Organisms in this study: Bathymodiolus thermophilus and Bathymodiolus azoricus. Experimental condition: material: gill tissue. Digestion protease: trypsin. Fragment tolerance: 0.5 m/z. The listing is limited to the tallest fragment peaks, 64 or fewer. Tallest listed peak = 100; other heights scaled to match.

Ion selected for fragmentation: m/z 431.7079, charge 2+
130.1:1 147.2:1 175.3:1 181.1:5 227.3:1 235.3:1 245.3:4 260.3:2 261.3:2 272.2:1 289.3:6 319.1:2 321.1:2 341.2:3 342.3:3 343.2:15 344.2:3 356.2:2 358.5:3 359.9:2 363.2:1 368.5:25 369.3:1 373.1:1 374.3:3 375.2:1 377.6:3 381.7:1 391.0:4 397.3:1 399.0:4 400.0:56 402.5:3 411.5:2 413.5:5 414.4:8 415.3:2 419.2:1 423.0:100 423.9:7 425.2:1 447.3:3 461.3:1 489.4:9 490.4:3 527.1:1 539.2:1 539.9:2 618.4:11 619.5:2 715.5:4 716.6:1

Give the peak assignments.
289.3: y2 +NR, 402.5: y3 +I, 489.4: y4 +S, 618.4: y5 +E, 715.5: y6 +P, 374.3: b3 +M(+15.99)PE, 423.0: p-H2O²⁺, 490.4: y4+i, 619.5: y5+i, 716.6: y6+i

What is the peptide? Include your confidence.
M(+15.99)PESINR, 99%

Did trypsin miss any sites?
It has none.

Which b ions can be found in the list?
b3.

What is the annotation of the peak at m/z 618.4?
The ion y5 accounts for m/z 618.4: the last 5 residues (ESINR), charge 1+.

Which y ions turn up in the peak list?
y2, y3, y4, y5 and y6.